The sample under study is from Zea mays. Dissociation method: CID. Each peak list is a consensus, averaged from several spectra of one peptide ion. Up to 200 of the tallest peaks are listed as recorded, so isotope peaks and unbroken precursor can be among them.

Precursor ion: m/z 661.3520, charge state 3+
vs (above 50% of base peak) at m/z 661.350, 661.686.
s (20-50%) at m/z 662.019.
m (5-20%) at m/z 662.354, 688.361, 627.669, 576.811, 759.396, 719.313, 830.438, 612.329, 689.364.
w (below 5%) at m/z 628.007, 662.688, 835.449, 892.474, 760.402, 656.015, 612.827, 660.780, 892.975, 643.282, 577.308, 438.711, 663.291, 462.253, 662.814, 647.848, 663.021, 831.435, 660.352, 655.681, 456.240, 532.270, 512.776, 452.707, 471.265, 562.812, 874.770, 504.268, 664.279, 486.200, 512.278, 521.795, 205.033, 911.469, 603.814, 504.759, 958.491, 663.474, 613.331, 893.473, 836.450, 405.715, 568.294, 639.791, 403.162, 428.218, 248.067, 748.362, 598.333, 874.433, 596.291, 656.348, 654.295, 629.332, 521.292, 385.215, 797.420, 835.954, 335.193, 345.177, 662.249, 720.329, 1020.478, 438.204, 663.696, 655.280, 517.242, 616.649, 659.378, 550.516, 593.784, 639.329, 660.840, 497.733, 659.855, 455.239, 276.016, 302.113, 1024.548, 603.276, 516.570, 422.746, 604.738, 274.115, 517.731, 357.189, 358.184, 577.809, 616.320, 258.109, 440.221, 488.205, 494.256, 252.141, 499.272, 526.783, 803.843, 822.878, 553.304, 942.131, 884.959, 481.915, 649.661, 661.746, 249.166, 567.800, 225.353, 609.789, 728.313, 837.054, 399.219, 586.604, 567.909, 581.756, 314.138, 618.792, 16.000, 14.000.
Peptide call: TPNSQRLNLQAAGVEIDR
Chance of being right: 99%
Modified residues: none; Formula: C82H140N28O29; Matched intensity: 70%; Residues whose order the peaks leave open: S4-L7, G13-V14, E15-R18
Fragment ions:
precursor 3+ 661.35
precursor 3+ isotope 661.69
precursor 3+ 2nd isotope 662.02
precursor 3+ 3rd isotope 662.35
y6 688.36
y17 3+ 627.67
b10 2+ 576.81
y7 759.40
y8 830.44
b11 2+ 612.33
y6 isotope 689.36
y17 3+ isotope 628.01
y15 2+ 835.45
y16 2+ 892.47
y7 isotope 760.40
precursor-NH3 3+ isotope 656.02
b11 2+ isotope 612.83
y16 2+ isotope 892.98
b10 2+ isotope 577.31
b12 2+ 647.85
y8 isotope 831.44
precursor-NH3 3+ 655.68
b8 2+ 456.24
y4 532.27
b9 2+ 512.78
b9-NH3 2+ 504.27
b8 911.47
b11-NH3 2+ 603.81
y9 958.49
b11 2+ 2nd isotope 613.33
y16 2+ 2nd isotope 893.47
y15 2+ 2nd isotope 836.45
b10-NH3 2+ 568.29
precursor-NH3 3+ 2nd isotope 656.35
y3-H2O 385.22
b7 797.42
y15 2+ isotope 835.95
b12-NH3 2+ 639.33
b9 1024.55
b10 2+ 2nd isotope 577.81
b10-H2O 2+ 567.80
b7 2+ 399.22